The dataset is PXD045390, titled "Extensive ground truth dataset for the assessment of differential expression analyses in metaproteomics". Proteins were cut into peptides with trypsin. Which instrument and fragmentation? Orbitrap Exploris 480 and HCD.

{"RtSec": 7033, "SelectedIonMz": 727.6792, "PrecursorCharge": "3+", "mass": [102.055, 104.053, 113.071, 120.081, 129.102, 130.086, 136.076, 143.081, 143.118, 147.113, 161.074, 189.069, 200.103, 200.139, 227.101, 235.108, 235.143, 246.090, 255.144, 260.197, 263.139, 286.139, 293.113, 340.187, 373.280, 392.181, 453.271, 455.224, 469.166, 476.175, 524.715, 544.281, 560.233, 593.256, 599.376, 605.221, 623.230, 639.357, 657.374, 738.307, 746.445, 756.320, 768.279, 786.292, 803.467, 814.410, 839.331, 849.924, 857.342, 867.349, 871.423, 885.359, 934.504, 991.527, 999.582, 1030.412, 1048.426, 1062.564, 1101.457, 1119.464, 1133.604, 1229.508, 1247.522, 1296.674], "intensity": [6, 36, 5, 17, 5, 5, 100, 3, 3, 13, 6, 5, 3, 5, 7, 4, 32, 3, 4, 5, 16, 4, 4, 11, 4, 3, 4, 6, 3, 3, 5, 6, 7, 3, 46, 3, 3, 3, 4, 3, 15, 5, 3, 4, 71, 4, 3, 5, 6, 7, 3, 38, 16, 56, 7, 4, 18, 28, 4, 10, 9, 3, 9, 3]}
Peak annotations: 102.06 = immonium E, 104.05 = immonium M, 120.08 = immonium F, 129.10 = y1-H2O, 130.09 = y1-NH3, 136.08 = immonium Y, 143.08 = internal AA, 147.11 = y1, 161.07 = internal GM-CO, 189.07 = internal GM, 200.10 = internal AAG, 227.10 = internal PE, 235.11 = internal YA, 235.14 = a2, 246.09 = internal GMG, 260.20 = y2, 263.14 = b2, 286.14 = internal VEG, 293.11 = internal YE, 340.19 = internal PEL, 373.28 = y3, 392.18 = b3, 453.27 = internal PELI, 593.26 = b6, 599.38 = y5, 738.31 = b7-H2O, 746.45 = y6, 756.32 = b7, 803.47 = y7, 867.35 = b8-H2O, 885.36 = b8, 934.50 = y8, 991.53 = y9, 1030.41 = b9-H2O, 1048.43 = b9, 1062.56 = y10, 1101.46 = b10-H2O, 1119.46 = b10, 1133.60 = y11, 1229.51 = b12-H2O, 1247.52 = b12, 1296.67 = y12
Match: YVEGGSYEYAAGMGFPELIK - 99%
Elemental formula: C101H145N21O31S
Matched intensity: 87%
Bonds covered: 15 of 19